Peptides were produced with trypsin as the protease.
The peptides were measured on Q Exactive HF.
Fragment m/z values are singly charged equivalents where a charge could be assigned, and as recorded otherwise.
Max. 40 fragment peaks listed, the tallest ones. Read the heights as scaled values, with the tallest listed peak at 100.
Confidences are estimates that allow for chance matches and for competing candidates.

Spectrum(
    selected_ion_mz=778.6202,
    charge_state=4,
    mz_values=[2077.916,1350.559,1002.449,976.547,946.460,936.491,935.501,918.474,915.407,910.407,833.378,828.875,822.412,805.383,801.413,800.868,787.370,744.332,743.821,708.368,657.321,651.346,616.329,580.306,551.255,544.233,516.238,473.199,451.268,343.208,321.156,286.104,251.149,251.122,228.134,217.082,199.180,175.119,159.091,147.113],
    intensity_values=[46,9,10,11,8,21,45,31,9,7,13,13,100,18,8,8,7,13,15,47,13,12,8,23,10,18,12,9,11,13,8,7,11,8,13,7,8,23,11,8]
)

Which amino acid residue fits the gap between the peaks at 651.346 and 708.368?
gap=57.022; residue=glycine (G); residue mass=57.021

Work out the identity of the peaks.
y_7+	822.412
y_6+	708.368
b_18+	2077.916
y_8+	935.501
y_8-NH3+	918.474
y_4+	580.306
y_1+	175.119
y_7-NH3+	805.383
b_4+	544.233
b_12++	743.821
b_14++	828.875
b_5+	657.321
internal-IN	228.134
a_4+	516.238
y_5+	651.346
y_3+	451.268
internal-HI	251.149
b_8+	1002.449
b_7+	915.407
y_17++	946.460
y_2-NH3+	321.156
a_2+	251.122
b_15++	910.407
internal-ES	217.082

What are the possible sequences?
MFQHIEESFAEHLGYSNGVINGAELYR
Reliability: confident, 99%
Also possible: none in contention

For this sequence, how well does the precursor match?
Taking 778.6212 as the calculated m/z, the error equals -1.3 ppm.

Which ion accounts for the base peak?
Peak m/z 822.412 -> y_7+: the last 7 residues (NGAELYR), charge 1+.